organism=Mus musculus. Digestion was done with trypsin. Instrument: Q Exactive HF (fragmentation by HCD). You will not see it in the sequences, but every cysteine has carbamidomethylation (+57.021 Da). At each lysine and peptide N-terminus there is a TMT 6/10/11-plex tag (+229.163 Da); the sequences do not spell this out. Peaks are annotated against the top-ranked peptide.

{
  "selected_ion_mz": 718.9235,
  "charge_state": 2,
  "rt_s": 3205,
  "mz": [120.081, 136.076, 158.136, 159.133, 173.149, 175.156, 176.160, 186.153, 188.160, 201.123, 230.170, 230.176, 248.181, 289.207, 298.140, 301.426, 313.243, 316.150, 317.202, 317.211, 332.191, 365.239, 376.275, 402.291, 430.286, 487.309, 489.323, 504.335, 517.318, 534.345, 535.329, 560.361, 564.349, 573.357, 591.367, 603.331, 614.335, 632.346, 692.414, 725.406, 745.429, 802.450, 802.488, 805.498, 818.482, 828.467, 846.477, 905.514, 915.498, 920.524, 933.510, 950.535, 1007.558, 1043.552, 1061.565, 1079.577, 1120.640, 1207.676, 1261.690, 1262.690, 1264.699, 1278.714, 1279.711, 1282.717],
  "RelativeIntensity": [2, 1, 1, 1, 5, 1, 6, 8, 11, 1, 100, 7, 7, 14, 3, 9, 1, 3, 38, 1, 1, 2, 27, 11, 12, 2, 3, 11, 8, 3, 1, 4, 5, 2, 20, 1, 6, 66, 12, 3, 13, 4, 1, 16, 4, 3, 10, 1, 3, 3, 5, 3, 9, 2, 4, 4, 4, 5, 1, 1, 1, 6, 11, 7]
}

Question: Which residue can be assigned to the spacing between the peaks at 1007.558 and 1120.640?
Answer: The residue mass of leucine or isoleucine (L/I) is 113.084, which matches the gap of 113.082.

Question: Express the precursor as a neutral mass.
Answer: Result 1435.832 Da; calc: (m/z − 1.00728) × 2.

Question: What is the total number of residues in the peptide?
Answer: Number of residues: 9.

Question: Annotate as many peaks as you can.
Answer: y1+ +K (376.275) | y2+ +Q (504.335) | y3+ +S (591.367) | y4+ +T (692.414) | y5+ +L (805.498) | y6+ +D (920.524) | y7+ +S (1007.558) | y8+ +L (1120.640) | b1+ +S (317.202) | b2+ +L (430.286) | b3+ +S (517.318) | b4+ +D (632.346) | b5+ +L (745.429) | b6+ +T (846.477) | b7+ +S (933.510) | b8+ +Q (1061.565) | y2-NH3+ (487.309) | y3-H2O+ (573.357) | b4-H2O+ (614.335) | b6-H2O+ (828.467) | b7-H2O+ (915.498) | b8-H2O+ (1043.552) | a1+ (289.207) | a2+ (402.291) | a3+ (489.323) | a6+ (818.482) | a7+ (905.514) | int. LS (201.123) | int. LSD-H2O (298.140) | int. LSD (316.150) | tag ion (230.170)

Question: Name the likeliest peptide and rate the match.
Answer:
- SLSDLTSQK | 99%

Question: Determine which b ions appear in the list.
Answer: b1, b2, b3, b4, b5, b6, b7 and b8.

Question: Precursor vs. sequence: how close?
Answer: Calculation gives m/z 718.9217, hence an error of +2.5 ppm.